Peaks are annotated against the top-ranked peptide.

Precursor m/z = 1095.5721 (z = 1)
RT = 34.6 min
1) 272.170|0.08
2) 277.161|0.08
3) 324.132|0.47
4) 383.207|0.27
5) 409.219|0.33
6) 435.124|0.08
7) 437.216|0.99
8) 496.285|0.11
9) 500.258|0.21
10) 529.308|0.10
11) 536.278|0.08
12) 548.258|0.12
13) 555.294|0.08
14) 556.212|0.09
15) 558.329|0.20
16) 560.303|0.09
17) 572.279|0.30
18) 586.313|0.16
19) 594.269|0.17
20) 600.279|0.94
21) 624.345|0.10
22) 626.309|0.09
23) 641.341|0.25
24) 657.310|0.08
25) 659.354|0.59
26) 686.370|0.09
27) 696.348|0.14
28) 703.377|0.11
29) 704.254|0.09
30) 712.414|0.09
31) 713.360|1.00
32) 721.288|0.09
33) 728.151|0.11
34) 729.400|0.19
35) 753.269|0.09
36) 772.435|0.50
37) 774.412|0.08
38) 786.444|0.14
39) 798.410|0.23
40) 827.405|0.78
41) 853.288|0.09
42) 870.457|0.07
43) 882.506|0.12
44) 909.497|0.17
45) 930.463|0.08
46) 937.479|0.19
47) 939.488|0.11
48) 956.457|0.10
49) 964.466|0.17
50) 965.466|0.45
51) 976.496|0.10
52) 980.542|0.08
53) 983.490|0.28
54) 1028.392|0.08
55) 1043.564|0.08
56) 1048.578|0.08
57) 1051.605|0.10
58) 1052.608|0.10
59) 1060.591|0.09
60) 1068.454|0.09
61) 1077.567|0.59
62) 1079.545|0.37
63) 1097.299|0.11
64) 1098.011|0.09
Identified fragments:
y3+: 383.207
y4+: 496.285
y5+: 659.354
y6+: 772.435
y7+: 909.497
y8+: 980.542
b3+: 324.132
b4+: 437.216
b5+: 600.279
b6+: 713.360
b7+: 827.405
b8+: 964.466
a4+: 409.219
a5+: 572.279
precursor-H2O+: 1077.567
Top hit: DAHIYLNHI
Match probability: 99%
Monoisotopic mass: 1094.5509 Da; Mass error: +12.7 ppm; Intensity explained: 54%; Cleavages seen: 8 of 8; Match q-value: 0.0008; Neutral mass: 1094.565 Da; Residues the ladder does not order: none

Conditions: The sample material stems from Homo sapiens. Sample details: material: pancreatic islets; clinical group: non-diabetic donor; treatment: none (untreated); extract: HLA class I-bound peptides (W6/32 immunoprecipitation). Was there a digestion step? No, the peptides were measured without protease treatment. Acquisition instrument: timsTOF SCP.